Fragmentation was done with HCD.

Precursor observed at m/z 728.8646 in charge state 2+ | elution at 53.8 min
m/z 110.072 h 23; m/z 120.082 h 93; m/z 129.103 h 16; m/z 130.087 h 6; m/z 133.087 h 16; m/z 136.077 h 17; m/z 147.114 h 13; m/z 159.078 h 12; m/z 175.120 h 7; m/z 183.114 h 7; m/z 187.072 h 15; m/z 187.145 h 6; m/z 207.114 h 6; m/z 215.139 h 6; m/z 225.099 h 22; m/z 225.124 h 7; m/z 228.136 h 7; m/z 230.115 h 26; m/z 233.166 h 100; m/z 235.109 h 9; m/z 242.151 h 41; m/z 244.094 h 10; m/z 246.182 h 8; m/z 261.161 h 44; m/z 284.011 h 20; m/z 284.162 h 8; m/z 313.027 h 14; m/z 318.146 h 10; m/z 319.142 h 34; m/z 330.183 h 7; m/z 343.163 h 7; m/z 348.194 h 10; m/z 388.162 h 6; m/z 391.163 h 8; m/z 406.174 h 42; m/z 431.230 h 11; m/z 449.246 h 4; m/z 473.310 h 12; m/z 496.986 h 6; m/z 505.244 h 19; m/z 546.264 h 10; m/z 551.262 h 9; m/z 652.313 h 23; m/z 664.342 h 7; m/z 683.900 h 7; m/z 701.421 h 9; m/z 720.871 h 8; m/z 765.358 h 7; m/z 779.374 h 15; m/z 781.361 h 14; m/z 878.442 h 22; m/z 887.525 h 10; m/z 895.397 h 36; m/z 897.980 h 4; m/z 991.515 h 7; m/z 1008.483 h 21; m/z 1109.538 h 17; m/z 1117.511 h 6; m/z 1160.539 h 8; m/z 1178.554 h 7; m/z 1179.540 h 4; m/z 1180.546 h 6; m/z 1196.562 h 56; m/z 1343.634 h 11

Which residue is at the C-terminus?
It is tyrosine (Y).

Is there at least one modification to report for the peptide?
No, nothing to report.

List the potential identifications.
IFSTLNEFVSHY - 99%

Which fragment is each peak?
a2 at 233.166, imm F at 120.082, y10 at 1196.562, b2 at 261.161, y3 at 406.174, y7 at 895.397, y2 at 319.142, imm H at 110.072, y5 at 652.313, int SH at 225.099, y8 at 1008.483, y4 at 505.244, y9 at 1109.538, imm Y at 136.077, y6 at 781.361, y11 at 1343.634, b4-H2O at 431.230, y9-H2O++ at 546.264, int NE at 244.094, b3 at 348.194, int FS at 235.109, int NEF at 391.163, int LN at 228.136, b3-H2O at 330.183, y10-H2O at 1178.554, int TL-CO at 187.145, y3-H2O at 388.162, int TL at 215.139, int FS-CO at 207.114, y10-NH3 at 1179.540, b4 at 449.246

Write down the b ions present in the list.
b2, b3 and b4.

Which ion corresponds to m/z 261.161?
The signal at m/z 261.161 corresponds to b2, namely the first 2 residues (IF), charge 1+.